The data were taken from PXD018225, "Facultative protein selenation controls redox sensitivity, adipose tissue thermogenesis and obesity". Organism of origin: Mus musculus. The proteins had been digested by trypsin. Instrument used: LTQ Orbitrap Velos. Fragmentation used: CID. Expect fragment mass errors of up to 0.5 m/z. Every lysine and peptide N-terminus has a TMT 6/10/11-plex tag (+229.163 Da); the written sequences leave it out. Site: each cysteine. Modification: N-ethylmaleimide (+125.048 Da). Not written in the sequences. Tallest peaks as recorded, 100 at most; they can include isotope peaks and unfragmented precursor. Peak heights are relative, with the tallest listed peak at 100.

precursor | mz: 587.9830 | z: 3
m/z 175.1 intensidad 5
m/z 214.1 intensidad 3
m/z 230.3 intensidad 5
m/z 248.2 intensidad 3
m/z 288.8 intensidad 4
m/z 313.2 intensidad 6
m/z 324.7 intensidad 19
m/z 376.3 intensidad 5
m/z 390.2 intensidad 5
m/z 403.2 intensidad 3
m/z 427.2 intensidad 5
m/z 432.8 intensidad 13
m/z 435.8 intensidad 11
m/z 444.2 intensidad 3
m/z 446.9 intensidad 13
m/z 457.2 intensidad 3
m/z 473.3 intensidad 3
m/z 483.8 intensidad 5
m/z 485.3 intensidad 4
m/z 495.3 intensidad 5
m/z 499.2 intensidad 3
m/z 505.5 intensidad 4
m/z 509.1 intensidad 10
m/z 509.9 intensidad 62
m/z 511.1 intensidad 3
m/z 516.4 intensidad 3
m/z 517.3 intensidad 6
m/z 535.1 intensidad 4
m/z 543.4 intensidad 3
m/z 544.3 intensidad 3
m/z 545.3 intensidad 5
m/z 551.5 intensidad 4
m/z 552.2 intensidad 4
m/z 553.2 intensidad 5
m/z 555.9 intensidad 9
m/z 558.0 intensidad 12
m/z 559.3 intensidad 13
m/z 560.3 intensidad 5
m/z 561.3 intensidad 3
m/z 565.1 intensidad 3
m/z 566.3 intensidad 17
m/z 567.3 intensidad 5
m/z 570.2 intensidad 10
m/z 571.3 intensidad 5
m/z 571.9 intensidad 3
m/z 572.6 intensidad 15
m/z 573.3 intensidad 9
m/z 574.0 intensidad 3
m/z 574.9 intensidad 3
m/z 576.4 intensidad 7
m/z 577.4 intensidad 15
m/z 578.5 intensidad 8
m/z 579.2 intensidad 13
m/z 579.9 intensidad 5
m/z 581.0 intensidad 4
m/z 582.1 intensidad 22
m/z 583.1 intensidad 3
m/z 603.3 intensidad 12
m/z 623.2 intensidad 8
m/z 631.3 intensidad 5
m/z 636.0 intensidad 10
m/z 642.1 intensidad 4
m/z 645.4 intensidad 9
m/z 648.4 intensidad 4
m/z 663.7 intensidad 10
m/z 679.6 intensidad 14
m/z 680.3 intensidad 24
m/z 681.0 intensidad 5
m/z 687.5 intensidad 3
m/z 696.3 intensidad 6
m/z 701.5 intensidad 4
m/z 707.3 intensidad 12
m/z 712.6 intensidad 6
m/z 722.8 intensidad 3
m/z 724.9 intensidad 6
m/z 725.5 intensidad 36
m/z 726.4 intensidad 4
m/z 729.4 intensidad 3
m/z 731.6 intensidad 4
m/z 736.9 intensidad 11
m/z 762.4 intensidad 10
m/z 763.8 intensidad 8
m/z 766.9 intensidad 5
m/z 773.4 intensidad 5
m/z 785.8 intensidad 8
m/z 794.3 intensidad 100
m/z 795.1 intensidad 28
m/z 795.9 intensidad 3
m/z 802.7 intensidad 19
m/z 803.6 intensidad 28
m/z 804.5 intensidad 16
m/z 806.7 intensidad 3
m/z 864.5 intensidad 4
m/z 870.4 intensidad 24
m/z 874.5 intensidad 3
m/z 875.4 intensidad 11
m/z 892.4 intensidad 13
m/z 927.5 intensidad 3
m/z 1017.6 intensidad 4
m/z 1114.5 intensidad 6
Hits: {"FRDMLPQQNIDR": "99%"}
Modified residues: only the fixed ones; Molecular formula: C73[13C]4H125N22[15N]O22S; Bond coverage: 8 of 11; Protein match: Stimulator of interferon genes protein (Sting1, Q3TBT3); Residues: 220-231; Observed mass: 1760.927 Da; Residues the ladder does not order: F1-D3, M4-L5
Ions assigned: y1 (175.1), b3^2 (324.7), y3 (403.2), y7^2 (435.8), b5^2 (446.9), y4-H2O (499.2), y4 (517.3), y9^2 (558.0), b7^2 (559.3), prec-H2O^3 (582.1), b8^2 (623.2), y5 (645.4), b3 (648.4), b9^2 (680.3), b10^2 (736.9), b4-NH3 (762.4), y6 (773.4), b11^2 (794.3), y7 (870.4), b5-H2O (874.5), b5 (892.4), y9 (1114.5)